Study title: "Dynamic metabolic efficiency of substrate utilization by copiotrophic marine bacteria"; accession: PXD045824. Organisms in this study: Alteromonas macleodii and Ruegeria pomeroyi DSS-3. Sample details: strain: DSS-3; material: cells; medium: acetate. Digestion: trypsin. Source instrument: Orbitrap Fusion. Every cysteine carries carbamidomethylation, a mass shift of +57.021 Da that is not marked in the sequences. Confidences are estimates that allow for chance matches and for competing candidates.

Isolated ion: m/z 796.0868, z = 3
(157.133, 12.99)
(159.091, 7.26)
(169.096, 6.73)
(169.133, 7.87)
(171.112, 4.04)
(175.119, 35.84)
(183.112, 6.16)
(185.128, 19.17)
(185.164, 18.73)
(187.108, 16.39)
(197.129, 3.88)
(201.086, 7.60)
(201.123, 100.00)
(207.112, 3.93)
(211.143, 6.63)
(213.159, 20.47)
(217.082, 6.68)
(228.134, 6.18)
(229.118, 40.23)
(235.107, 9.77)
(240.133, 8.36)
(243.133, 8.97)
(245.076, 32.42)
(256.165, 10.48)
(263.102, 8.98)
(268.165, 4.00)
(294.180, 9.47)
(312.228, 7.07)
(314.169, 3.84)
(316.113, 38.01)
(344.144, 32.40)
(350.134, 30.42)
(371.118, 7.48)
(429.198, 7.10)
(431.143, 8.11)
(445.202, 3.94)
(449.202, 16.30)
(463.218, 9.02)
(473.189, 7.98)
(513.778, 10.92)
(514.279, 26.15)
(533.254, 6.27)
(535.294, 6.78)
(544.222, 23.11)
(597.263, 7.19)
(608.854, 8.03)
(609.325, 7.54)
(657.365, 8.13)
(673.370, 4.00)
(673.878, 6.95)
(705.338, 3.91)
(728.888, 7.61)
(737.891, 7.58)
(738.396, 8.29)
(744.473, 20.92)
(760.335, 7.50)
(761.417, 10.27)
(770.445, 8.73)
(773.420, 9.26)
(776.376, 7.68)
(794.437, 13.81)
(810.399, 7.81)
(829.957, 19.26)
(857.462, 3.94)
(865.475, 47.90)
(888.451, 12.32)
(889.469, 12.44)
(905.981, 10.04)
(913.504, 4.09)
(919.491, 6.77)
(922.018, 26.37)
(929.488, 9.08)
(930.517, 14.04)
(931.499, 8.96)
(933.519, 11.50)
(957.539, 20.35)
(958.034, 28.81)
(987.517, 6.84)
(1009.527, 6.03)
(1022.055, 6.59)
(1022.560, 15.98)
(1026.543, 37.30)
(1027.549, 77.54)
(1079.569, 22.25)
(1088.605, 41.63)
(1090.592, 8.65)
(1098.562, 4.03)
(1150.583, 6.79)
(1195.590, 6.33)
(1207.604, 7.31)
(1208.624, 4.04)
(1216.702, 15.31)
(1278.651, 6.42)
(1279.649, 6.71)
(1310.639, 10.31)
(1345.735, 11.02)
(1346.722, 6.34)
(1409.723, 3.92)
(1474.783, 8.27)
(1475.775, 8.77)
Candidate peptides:
1) DLDEAIAALEEKGTADQLTVKR: 99%
Chemical formula: C101H172N28O38
Calculated monoisotopic mass: 2385.2387 Da
Matched intensity: 45%
Cleavages seen: 13 of 21
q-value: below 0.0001
From protein: DUF465 domain-containing protein (SPO0894, Q5LV08)
Observed mass: 2385.239 Da
Explained peaks: y1 at 175.12 | a2 at 201.12 | b2 at 229.12 | internal AIA at 256.17 | internal EAI at 314.17 | internal DEA at 316.11 | b3 at 344.14 | internal LDEA at 429.20 | b4 at 473.19 | b5 at 544.22 | y11^2 at 608.85 | y12^2 at 673.37 | y13-H2O^2 at 728.89 | y13^2 at 737.89 | y13^2+i at 738.40 | y6 at 744.47 | y14^2 at 794.44 | y15^2 at 829.96 | y16^2 at 865.48 | y8-NH3 at 913.50 | y17^2 at 922.02 | y18^2 at 957.54 | y18^2+i at 958.03 | y19^2 at 1022.06 | y20^2 at 1079.57 | y10 at 1088.61 | y11 at 1216.70 | y12 at 1345.74 | y13 at 1474.78 | y13+i at 1475.78